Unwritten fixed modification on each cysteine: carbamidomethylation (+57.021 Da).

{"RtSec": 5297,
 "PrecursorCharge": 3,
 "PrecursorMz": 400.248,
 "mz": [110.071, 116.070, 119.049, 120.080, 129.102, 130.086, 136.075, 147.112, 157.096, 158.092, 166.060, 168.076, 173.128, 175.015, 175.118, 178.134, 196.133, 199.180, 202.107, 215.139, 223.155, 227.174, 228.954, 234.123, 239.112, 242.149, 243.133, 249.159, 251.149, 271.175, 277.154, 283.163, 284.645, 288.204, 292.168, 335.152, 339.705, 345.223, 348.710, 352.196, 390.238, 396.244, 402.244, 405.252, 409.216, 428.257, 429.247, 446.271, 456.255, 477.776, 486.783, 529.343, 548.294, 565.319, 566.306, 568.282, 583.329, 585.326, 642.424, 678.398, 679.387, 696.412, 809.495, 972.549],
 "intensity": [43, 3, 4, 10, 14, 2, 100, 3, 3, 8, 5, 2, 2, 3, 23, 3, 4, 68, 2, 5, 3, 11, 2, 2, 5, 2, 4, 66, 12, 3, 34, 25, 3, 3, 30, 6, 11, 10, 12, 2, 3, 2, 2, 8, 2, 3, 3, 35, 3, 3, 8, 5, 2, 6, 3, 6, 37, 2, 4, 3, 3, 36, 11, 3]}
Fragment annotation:
- 175.118: y1
- 288.204: y2
- 345.223: y3
- 446.271: y4
- 583.329: y5
- 292.168: y5++
- 696.412: y6
- 348.710: y6++
- 809.495: y7
- 405.252: y7++
- 486.783: y8++
- 227.174: b2
- 390.238: b3
- 158.092: y1-NH3
- 271.175: y2-NH3
- 428.257: y4-H2O
- 429.247: y4-NH3
- 565.319: y5-H2O
- 566.306: y5-NH3
- 283.163: y5-H2O++
- 678.398: y6-H2O
- 679.387: y6-NH3
- 339.705: y6-H2O++
- 396.244: y7-H2O++
- 477.776: y8-H2O++
- 199.180: a2
- 223.155: int(LH-CO)
- 239.112: int(HT)
- 249.159: int(IY-CO)
- 251.149: int(LH)
- 277.154: int(IY)
- 352.196: int(LHT)
- 409.216: int(LHTG)
- 110.071: H immonium
- 136.075: Y immonium
Interpretation: LIYLLHTGLR
Match confidence: confident, 99%
Molecular formula: C57H95N15O13
Calculated mass: 1197.7234 Da
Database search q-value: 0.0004
Source protein: Protein RMD9-like, mitochondrial (DASC09_025320, A0AAV5QKR6)
Protein positions: 171-180
Order taken from the database: none

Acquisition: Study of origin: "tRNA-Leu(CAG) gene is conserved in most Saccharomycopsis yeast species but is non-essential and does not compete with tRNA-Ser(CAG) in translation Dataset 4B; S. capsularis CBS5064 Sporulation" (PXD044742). Sample source (organism): Saccharomycopsis capsularis. Digestion: trypsin. Spectra were recorded on Q Exactive using HCD fragmentation.